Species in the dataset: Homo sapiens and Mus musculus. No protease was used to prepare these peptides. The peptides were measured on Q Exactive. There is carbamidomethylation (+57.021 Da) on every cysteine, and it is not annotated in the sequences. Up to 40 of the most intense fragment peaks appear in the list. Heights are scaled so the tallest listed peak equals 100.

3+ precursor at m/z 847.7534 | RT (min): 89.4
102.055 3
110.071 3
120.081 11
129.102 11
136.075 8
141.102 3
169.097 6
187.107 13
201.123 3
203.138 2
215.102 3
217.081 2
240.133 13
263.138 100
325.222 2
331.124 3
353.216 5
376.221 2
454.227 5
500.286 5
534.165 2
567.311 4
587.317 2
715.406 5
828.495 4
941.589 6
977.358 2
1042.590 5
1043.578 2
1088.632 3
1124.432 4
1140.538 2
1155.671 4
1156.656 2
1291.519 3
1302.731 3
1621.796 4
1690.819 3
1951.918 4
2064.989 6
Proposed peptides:
1) DVPAALFSKLLFTDDSDSENLPF, 0.90
Modified residues: none
Precursor mass error: +2.4 ppm
Backbone bonds with an ion: 8 of 22
Protein: Peptide YY (Pyy, Q9EPS2)
Species: Mus musculus
Peak labels:
102.055	imm(E)
120.081	imm(F)
141.102	internal-PA-CO
169.097	internal-PA
187.107	a2
215.102	b2
217.081	internal-TD
240.133	internal-PAA
263.138	y2
331.124	internal-SEN
353.216	internal-PAAL
376.221	y3
454.227	b5
500.286	internal-PAALF
567.311	b6
587.317	internal-PAALFS
1042.590	b10
1155.671	b11
1302.731	b12